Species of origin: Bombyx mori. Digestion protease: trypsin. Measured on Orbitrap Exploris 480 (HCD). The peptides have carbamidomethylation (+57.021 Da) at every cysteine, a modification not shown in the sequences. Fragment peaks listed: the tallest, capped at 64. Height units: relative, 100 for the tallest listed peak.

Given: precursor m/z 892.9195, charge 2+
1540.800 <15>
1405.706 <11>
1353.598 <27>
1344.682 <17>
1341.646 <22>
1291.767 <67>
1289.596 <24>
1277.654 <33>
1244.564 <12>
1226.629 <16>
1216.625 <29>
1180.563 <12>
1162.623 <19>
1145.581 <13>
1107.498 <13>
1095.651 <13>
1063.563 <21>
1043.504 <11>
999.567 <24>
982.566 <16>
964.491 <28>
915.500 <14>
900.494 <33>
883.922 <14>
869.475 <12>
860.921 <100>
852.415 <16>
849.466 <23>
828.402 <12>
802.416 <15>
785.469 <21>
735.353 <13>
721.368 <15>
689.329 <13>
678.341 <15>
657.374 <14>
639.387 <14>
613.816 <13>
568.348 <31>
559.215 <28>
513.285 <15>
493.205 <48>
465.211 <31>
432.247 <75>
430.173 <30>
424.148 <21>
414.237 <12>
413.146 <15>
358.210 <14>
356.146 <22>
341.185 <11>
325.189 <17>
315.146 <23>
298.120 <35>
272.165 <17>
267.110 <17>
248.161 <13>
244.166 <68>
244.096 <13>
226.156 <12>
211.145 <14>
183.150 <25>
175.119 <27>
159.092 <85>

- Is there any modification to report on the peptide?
  Yes. Modification entry: acetylation on the N-terminus and oxidation on M11.

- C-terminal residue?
  Arginine [R].

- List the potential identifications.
  (ac)-SWQDYVDKQLM(ox)ASR
Probability correct: 0.99
Lower-ranked matches: none

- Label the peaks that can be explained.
  860.921 = parent-CH4SO^2+, 159.092 = Imm-W, 298.120 = b(2)-H2O, 1277.654 = y(11)-CH4SO, 900.494 = y(8)-CH4SO, 430.173 = int(WQD), 964.491 = y(8), 559.215 = b(4), 175.119 = y(1), 999.567 = y(9)-CH4SO, 849.466 = y(7), 1341.646 = y(11), 785.469 = y(7)-CH4SO, 1063.563 = y(9), 1162.623 = y(10)-CH4SO, 1226.629 = y(10), 721.368 = y(6), 657.374 = y(6)-CH4SO, 883.922 = parent-H2O^2+, 613.816 = y(10)^2+, 735.353 = y(12)^2+, 828.402 = y(13)^2+, 1405.706 = y(12)-CH4SO

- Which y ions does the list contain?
  y1, y6, y7, y8, y9, y10, y11, y12 and y13.

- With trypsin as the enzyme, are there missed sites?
  The count is 1, after K8.

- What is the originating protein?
  Profilin (Q68HB4), residues 2 to 15.

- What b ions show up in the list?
  b4.